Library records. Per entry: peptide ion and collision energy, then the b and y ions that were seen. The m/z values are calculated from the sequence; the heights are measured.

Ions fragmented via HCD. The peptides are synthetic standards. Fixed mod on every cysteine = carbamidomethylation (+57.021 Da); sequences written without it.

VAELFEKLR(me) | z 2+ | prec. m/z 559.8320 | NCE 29
171.113	68	b2+
189.135	27	y1+
300.155	76	b3+
302.219	16	y2+
353.716	15	y5++
410.258	28	y6++
430.314	21	y3+
465.768	36	b8++
474.779	48	y7++
510.298	85	y8++
559.356	43	y4+
706.425	100	y5+
819.509	48	y6+
930.529	6	b8+
948.551	54	y7+
1019.588	19	y8+

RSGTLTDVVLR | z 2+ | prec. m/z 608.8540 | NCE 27
175.119	40	y1+
288.203	3	y2+
415.722	6	b8++
465.256	5	b9++
486.340	100	y4+
521.798	2	b10++
601.367	6	y5+
616.341	3	b6+
702.414	3	y6+
731.368	95	b7+
830.437	13	b8+
929.505	19	b9+
973.568	5	y9+
1042.589	31	b10+
1060.600	16	y10+

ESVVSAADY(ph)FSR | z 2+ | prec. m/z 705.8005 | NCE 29
175.119	5	y1+
217.082	9	b2+
316.150	23	b3+
409.219	3	y3+
415.219	5	b4+
419.660	3	y6++
498.695	1	y8++
548.229	5	y9++
573.288	1	b6+
652.249	8	y4+
767.276	18	y5+
838.313	41	y6+
996.382	100	y8+
1095.451	35	y9+
1194.519	4	y10+

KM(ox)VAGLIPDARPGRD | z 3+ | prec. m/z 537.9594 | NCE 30
276.138	5	b2+
336.183	100	y6++
375.206	2	b3+
442.223	5	y8++
444.220	4	y4+
446.243	2	b4+
498.765	3	y9++
555.307	2	y10++
583.817	17	y11++
584.829	2	b11++
616.349	3	b6+
619.336	27	y12++
668.870	38	y13++
671.358	4	y6+
729.433	3	b7+
742.388	19	y14++
883.438	2	y8+
941.512	6	b9+

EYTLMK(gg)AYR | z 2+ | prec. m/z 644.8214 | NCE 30
175.119	15	y1+
293.113	17	b2+
338.182	19	y2+
391.703	11	y5++
394.161	13	b3+
409.219	36	y3+
448.245	9	y6++
498.768	9	y7++
507.245	2	b4+
580.300	3	y8++
651.357	63	y4+
782.398	100	y5+
895.482	51	y6+
996.530	66	y7+
1159.593	2	y8+

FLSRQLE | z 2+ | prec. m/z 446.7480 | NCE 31
148.060	7	y1+
261.160	4	b2+
504.293	5	b4+
545.304	3	y4+
632.336	100	y5+
745.436	31	b6+

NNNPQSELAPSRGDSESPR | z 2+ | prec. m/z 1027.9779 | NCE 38
175.119	21	y1+
229.093	50	b2+
272.172	25	y2+
343.136	18	b3+
359.204	50	y3+
488.246	4	y4+
575.278	100	y5+
636.321	18	y12++
747.327	18	y7+
856.914	21	y16++
913.935	4	y17++
1480.677	18	b14+

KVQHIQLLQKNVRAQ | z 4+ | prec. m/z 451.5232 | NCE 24
147.076	25	y1+
218.114	5	y2+
247.148	10	b4++
294.167	20	y5++
303.690	15	b5++
358.214	20	y6++
367.719	30	b6++
374.215	35	y3+
406.256	10	b10+++
422.243	10	y7++
424.261	45	b7++
437.602	50	y11+++
444.270	20	b11+++
473.283	70	y4+
478.785	20	y8++
480.803	45	b8++
483.288	25	y12+++
493.288	75	b4+
525.974	20	y13+++
529.326	10	b13+++
535.327	55	y9++
544.832	40	b9++
553.006	10	b14+++
558.997	100	y14+++
587.326	100	y5+
599.357	65	y10++
606.372	5	b5+
608.880	15	b10++
655.899	15	y11++
715.421	15	y6+
724.428	15	y12++
960.599	5	b8+